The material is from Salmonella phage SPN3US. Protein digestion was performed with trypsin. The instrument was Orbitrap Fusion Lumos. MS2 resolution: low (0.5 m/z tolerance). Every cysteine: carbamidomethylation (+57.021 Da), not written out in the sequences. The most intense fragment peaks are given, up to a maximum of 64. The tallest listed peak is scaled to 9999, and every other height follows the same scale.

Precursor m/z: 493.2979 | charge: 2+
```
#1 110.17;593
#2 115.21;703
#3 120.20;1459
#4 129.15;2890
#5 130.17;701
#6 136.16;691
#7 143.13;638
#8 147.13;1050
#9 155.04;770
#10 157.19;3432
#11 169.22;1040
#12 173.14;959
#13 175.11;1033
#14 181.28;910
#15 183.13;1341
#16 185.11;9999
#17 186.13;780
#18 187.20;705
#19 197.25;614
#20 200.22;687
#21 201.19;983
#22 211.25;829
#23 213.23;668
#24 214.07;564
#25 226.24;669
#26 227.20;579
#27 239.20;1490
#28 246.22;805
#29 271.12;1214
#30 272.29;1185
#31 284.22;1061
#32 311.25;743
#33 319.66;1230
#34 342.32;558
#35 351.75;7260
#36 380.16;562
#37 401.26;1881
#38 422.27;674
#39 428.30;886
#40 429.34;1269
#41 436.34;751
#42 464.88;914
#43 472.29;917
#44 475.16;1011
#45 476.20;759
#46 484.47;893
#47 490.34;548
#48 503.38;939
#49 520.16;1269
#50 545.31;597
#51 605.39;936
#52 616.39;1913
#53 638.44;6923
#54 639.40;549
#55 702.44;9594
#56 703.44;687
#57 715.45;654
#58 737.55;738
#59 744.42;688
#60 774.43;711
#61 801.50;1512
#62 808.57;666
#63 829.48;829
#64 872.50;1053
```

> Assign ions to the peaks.
ion	m/z
y1	175.11
y2	246.22
y5	605.39
y6	702.44
y6++	351.75
y7	801.50
y7++	401.26
y8	872.50
b2	185.11
b3	284.22
a2	157.19
precursor-H2O++	484.47
y6 isotope	703.44

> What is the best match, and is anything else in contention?
IAVPLM(+15.99)VAR
Probability correct: 99%

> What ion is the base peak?
Ion b2 is the peak at m/z 185.11: the first 2 residues (IA), charge 1+.

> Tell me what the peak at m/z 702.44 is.
m/z 702.44, ion y6, the last 6 residues (PLMVAR), charge 1+.